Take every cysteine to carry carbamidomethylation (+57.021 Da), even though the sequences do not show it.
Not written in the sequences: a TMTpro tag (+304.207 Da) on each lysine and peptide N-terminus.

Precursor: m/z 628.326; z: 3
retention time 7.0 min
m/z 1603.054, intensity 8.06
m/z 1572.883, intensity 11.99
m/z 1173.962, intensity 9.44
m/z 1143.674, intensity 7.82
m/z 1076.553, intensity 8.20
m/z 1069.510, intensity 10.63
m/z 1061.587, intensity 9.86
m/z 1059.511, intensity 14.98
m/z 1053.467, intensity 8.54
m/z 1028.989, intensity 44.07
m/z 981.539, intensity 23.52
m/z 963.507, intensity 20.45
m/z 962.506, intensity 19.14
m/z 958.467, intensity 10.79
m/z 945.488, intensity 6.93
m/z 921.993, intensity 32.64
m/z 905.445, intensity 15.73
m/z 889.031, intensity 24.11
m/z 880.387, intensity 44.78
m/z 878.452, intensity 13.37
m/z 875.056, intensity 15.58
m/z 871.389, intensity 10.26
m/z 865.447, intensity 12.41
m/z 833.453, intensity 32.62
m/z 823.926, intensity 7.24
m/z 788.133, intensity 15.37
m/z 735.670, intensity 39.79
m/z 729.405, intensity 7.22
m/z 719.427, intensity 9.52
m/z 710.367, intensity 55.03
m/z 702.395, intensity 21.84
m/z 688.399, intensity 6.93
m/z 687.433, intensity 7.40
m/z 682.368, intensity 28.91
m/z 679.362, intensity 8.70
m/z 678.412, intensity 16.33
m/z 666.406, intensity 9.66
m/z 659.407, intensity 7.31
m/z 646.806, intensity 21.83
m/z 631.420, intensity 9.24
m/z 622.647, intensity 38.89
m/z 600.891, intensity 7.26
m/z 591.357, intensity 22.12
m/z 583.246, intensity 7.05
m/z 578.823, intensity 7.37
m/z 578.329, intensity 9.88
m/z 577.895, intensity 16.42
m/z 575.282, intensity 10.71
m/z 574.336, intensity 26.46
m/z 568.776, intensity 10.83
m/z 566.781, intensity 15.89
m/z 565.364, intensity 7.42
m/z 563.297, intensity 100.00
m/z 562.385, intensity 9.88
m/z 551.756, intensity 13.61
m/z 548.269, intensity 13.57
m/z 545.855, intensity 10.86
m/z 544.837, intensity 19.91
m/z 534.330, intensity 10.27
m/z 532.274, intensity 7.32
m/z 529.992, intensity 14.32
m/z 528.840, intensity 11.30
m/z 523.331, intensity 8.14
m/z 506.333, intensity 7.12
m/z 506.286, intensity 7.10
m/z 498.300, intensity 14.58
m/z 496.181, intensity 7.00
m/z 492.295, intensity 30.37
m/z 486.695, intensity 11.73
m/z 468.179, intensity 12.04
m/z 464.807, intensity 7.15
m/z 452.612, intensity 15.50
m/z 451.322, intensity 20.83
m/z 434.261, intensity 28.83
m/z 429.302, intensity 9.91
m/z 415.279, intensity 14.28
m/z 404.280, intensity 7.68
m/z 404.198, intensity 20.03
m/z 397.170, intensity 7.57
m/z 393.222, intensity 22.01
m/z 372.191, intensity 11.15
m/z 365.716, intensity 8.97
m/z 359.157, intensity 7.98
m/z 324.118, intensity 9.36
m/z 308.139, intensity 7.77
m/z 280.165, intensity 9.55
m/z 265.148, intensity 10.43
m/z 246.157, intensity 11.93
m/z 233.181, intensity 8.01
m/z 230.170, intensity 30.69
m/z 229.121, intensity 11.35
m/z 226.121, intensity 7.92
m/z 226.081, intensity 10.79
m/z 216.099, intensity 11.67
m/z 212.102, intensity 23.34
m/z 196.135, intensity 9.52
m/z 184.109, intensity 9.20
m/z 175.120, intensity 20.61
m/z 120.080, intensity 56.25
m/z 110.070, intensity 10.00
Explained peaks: 175.120 y1 +R, 246.157 y2 +A, 393.222 y3 +F, 492.295 y4 +V, 591.357 y5 +V, 719.427 y6 +Q, 833.453 y7 +N, 962.506 y8 +E, 1076.553 y9 +N, 434.261 b1 +E, 563.297 b2 +E, 710.367 b3 +F, 574.336 y5-NH3, 702.395 y6-NH3, 945.488 y8-NH3, 1059.511 y9-NH3, 682.368 a3, 622.647 precursor-NH3^3, 583.246 PNENQ internal, 120.080 imm. F, 963.507 y8 isotope
Ranking:
- EEFPNENQVVFAR (99%)
Matched intensity: 36%; Protein: Endoplasmic reticulum resident protein 44 (ERP44, Q9BS26); Location: 77-89; Organism: Homo sapiens; Precursor neutral mass: 1881.956 Da; Order taken from the database: none

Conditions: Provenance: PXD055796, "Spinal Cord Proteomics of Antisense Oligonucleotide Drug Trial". Species of origin: Homo sapiens. Recorded for this sample: run type: fraction series; material: spinal cord tissue; extract: high-pH reversed-phase peptide fraction; fraction: 49. Protein cleavage by trypsin. Recorded with HCD fragmentation (instrument: Orbitrap Astral).